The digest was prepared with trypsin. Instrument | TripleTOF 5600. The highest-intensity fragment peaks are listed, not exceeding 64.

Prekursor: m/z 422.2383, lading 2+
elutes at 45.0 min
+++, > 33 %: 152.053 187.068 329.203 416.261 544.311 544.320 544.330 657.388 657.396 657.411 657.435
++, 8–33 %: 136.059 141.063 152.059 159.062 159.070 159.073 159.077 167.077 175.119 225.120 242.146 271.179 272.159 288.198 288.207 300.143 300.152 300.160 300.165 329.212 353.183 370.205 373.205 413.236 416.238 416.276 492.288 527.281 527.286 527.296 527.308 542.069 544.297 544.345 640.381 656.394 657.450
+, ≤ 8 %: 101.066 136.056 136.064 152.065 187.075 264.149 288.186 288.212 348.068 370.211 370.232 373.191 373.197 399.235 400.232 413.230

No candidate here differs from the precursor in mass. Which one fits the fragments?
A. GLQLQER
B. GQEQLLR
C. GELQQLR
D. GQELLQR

The answer is GELQQLR, option C.

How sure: 85%
Runners-up: DALAGQLR - 10%
Peaks accounted for (top candidate):
mz,ion
175.12,y1
288.21,y2
416.26,y3
544.32,y4
657.41,y5
329.20,y5++
187.08,b2
300.15,b3
271.18,y2-NH3
399.24,y3-NH3
527.30,y4-NH3
264.15,y4-NH3++
640.38,y5-NH3
159.08,a2
272.16,a3
413.23,prec-H2O++
370.21,int. LQQ